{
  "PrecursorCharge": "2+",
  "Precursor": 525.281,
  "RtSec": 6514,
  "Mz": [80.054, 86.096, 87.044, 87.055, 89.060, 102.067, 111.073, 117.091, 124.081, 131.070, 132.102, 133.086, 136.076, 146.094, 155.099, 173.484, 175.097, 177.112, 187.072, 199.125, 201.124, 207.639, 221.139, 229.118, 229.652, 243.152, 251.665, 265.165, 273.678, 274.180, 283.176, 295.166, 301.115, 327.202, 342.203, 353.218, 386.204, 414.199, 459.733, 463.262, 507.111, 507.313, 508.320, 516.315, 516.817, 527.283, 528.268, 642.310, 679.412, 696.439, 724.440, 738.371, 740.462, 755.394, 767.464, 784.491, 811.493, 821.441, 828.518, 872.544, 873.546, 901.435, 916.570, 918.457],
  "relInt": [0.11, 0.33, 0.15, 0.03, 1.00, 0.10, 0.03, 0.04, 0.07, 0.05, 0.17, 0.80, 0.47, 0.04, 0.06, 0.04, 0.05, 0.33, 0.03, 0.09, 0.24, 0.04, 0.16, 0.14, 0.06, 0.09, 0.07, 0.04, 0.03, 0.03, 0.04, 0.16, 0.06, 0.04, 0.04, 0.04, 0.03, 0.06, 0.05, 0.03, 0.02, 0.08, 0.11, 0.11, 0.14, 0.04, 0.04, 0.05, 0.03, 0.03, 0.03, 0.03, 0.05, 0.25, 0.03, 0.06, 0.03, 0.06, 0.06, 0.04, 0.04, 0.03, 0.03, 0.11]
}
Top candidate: DLLGENIYL (prob. 95%)
Mods: none | Molecular formula: C48H76N10O16 | Intensity explained: 33% | Cleavages seen: 6 of 8 | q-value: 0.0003 | Source protein: GPI alpha-1,2-mannosyltransferase 3 (PIGB, Q92521) | Residues: 55-63
Explained peaks: 86.10: immonium L/I; 87.06: immonium N; 132.10: y1; 136.08: immonium Y; 201.12: a2; 229.12: b2; 295.17: y2; 301.12: internal GEN; 342.20: b3; 414.20: internal LGEN; 528.27: b5; 642.31: b6; 738.37: b7-NH3; 755.39: b7; 821.44: y7; 901.44: b8-NH3; 918.46: b8

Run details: Species of origin: Homo sapiens. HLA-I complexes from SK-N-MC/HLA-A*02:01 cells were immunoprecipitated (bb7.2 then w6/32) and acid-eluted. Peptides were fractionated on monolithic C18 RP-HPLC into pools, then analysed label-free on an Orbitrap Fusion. Sample conditions: run type: fraction series; strain: SK-N-MC expressing HLA-A*02:01; material: cells; health: Ewing sarcoma; treatment: interferon gamma; dose: 100 IU/mL; time: 24 h; extract: HLA class I peptides (bb7.2 immunoprecipitation); fraction: 2. Digestion protocol: none (no protease). Spectra from Orbitrap Fusion, fragmentation method HCD.